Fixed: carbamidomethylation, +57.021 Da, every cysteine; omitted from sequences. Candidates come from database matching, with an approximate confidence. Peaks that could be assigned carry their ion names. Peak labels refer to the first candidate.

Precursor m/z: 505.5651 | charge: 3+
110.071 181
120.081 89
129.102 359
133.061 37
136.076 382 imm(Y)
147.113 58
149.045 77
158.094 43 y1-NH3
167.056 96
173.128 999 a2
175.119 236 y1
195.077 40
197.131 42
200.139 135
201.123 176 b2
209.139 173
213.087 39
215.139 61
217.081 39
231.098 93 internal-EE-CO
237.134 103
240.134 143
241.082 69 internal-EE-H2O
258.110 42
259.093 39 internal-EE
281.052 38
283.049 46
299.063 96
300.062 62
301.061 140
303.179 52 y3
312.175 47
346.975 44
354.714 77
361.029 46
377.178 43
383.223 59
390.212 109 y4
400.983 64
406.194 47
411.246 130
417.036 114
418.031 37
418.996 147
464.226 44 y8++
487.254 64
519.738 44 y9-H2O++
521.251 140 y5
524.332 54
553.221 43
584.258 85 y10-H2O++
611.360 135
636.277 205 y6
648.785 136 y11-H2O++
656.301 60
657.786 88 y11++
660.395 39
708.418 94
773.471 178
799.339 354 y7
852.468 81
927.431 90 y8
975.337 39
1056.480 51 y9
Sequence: SLEEEKYDMSGAR
Estimated confidence: 99%
Other contenders: nothing close
PTMs: none
Chemical formula: C62H99N17O25S
Intensity explained: 48%
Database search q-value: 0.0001
Protein match: Caspase-14 (CASP14, P31944)
Location: 6-18
Species: Homo sapiens
Measured neutral mass: 1513.673 Da
Residues whose order the peaks leave open: S1-L2, G11-A12
Probably co-isolated: QEYDESGPSIVHR (3+), giving 258.110 b2 | 411.246 y3 | 524.332 y4 | 611.360 y5 | 708.418 y6 | 852.468 y8

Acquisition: The sample is from Homo sapiens. Conditions of this sample: material: laser-microdissected kidney biopsy tissue (FFPE); clinical group: idiopathic nephrotic syndrome. The peptides come from proteins digested with trypsin. MS2 spectra: HCD, acquired on Orbitrap Exploris 480.